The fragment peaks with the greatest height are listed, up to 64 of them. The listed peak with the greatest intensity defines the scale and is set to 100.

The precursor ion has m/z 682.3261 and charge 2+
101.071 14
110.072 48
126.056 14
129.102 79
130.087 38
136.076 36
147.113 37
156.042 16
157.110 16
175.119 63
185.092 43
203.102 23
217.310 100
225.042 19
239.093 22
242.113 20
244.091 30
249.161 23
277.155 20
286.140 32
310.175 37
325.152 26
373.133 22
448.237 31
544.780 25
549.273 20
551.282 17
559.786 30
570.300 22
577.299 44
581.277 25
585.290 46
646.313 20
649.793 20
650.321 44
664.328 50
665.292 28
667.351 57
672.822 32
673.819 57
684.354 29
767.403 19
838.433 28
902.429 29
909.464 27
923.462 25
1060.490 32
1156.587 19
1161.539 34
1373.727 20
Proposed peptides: {"TTTSAAM[Oxidation]VHC[Carbamidomethyl]LR": "99%"}
PTMs: oxidation on M7 and carbamidomethylation on C10; Precursor error: -0.6 ppm; Cleavages seen: 7 of 11; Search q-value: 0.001; Taxon: Mus musculus; Observed mass: 1362.638 Da; Residues the ladder does not order: S4-A5, A6-M7, C10-L11
Interpreted peaks: Imm-H = 110.072, y1 = 175.119, b2-H2O = 185.092, b2 = 203.102, b3-H2O = 286.140, y3 = 448.237, y10^2+ = 581.277, y4 = 585.290, prec-CH4SO^2+ = 650.321, prec-NH3^2+ = 673.819, y5 = 684.354, y7-CH4SO = 838.433, y7 = 902.429, y8-CH4SO = 909.464, y9 = 1060.490, y10 = 1161.539

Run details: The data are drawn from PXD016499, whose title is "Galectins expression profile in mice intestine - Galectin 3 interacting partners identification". This one is from Mus musculus. For digestion, trypsin was used. Frag. method: HCD.